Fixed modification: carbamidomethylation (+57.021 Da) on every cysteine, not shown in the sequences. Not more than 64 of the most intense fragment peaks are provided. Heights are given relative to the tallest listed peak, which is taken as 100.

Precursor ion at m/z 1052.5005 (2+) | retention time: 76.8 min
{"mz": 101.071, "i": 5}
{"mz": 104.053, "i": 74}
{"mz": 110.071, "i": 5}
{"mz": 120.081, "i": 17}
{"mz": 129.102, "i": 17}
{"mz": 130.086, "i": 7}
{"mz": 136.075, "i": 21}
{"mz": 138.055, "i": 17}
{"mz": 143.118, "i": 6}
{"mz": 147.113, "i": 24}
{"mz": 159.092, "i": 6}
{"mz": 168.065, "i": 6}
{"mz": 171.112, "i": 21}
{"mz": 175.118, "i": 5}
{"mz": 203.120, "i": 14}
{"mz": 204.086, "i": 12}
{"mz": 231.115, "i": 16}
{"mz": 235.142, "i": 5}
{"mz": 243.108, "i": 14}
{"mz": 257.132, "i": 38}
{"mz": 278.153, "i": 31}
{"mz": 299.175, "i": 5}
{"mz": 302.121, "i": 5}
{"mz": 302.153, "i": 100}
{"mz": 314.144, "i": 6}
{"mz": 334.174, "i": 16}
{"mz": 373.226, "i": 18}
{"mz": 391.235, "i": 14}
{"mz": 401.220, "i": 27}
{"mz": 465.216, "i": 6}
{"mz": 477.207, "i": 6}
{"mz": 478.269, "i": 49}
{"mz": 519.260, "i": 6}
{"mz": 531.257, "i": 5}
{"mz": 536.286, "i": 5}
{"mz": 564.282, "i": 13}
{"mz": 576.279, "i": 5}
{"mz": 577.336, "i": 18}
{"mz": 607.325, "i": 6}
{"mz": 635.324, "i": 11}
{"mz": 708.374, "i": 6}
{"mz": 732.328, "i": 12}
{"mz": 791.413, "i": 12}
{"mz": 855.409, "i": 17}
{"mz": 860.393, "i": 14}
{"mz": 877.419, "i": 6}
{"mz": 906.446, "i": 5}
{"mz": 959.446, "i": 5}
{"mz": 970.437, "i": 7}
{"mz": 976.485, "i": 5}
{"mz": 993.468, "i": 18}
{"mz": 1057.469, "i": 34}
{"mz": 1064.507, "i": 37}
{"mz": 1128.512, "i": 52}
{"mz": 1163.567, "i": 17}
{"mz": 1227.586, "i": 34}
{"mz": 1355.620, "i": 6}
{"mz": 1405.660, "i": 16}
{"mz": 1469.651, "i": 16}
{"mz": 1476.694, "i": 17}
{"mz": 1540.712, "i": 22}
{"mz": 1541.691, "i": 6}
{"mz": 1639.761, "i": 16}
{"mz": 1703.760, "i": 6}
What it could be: {"GLMVYANQVASDM(ox)MVSLMK": 0.95}
Calculated mass: 2102.9873 Da
Matched intensity: 78%
Observed mass: 2102.986 Da
Order taken from the database: G1-L2
What each peak is:
Imm-Q	101.07
Imm-M	104.05
y1-H2O	129.10
y1-NH3	130.09
Imm-Y	136.08
a2	143.12
y1	147.11
b2	171.11
int(MV-CO)	203.12
int(MV)	231.12
int(NQ)	243.11
y2	278.15
b3	302.15
int(ANQ)	314.14
int(VYA)	334.17
y3-H2O	373.23
y3	391.24
b4	401.22
int(MVYA)	465.22
int(YANQ)	477.21
y4	478.27
a5	536.29
b5	564.28
y5	577.34
a6	607.33
b6	635.32
y6	708.37
b7-NH3	732.33
y7-CH4SO	791.41
y7	855.41
b8-NH3	860.39
b8	877.42
y8	970.44
b9	976.49
y9-CH4SO	993.47
y9	1057.47
y10-CH4SO	1064.51
y10	1128.51
y11	1227.59
y12	1355.62
y14	1540.71
y15	1703.76

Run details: The biological material was derived from Homo sapiens. Sample details: material: ejaculated spermatozoa. Enzyme used for proteolysis: trypsin. The method of fragmentation was HCD.